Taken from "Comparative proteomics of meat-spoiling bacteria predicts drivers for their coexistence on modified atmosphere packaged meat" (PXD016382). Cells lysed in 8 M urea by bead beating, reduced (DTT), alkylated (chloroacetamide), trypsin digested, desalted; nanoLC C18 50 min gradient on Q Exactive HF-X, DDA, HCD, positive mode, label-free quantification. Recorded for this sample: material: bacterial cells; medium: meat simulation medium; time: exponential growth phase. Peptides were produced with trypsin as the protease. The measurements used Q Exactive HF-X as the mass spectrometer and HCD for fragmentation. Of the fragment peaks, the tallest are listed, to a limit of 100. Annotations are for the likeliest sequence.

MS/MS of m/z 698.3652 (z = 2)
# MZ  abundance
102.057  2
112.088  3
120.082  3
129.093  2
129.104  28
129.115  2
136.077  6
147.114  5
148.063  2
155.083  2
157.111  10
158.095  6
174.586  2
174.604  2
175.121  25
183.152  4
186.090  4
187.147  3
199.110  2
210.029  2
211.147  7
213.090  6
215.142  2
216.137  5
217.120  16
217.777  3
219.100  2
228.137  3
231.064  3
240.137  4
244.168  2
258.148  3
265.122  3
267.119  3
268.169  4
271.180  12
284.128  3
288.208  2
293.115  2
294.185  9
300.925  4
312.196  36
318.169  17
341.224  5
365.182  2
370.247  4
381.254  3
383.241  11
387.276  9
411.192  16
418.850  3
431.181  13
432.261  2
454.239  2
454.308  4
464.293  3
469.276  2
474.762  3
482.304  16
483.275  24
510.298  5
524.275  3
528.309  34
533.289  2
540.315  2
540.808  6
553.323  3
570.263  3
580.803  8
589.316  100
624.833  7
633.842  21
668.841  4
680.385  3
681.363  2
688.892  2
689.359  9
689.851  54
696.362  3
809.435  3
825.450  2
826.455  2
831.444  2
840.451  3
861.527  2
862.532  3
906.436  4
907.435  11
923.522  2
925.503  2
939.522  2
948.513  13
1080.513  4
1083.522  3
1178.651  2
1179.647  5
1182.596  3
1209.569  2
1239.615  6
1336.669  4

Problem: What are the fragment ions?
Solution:
148.063 y1 +E
219.100 y2 +A
431.181 y4 +PD
1083.522 y9
1182.596 y10 +V
1239.615 y11 +G
533.289 b5
696.362 b6 +Y
809.435 b7 +L
483.275 b8++ +R
589.316 b10++ +PD
624.833 b11++ +A
570.263 y5-NH3
948.513 b8-NH3
474.762 b8-NH3++
580.803 b10-NH3++
129.115 a1
689.359 precursor-H2O++
689.851 precursor-NH3++
284.128 int PDA
102.057 imm. E
112.088 imm. R-NH3
136.077 imm. Y

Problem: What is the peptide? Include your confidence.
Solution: RGVGYYLRPDAE [confident]

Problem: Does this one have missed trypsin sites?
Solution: Yes, 1: after R1.

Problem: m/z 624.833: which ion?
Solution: m/z 624.833 is b11++: the first 11 residues (RGVGYYLRPDA), charge 2+.

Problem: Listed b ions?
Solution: b5, b6, b7, b8, b10 and b11.

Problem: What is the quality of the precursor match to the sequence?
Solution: The mass error is +15.5 ppm, as the calculated m/z is 698.3544.